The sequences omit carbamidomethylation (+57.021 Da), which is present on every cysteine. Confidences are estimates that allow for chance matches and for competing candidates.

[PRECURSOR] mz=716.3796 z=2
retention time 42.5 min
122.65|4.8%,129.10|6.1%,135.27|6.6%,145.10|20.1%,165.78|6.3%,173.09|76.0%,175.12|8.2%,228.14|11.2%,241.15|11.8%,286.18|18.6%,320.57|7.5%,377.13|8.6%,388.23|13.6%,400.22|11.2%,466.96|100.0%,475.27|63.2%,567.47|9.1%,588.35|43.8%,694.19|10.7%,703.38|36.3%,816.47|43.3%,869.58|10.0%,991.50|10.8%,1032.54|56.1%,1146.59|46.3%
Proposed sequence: TALNN[Deamidated]TLDLSNVR
Probability: 0.98
PTMs: deamidation on N5
Monoisotopic mass: 1430.7365 Da
Precursor error: +5.7 ppm
From protein: WASH complex subunit 5 (WASHC5, Q12768)
Residues: 312-324
Precursor neutral mass: 1430.745 Da
Stretches of unproven order: T1-A2, N5-T6, N11-V12
Ions assigned: 145.10 [a2] | 173.09 [b2] | 175.12 [y1] | 228.14 [LN internal] | 286.18 [b3] | 388.23 [y3] | 400.22 [b4] | 475.27 [y4] | 588.35 [y5] | 703.38 [y6] | 816.47 [y7] | 1032.54 [y9] | 1146.59 [y10]

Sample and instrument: The sample comes from Homo sapiens. The sample was digested using trypsin. Acquired with HCD fragmentation.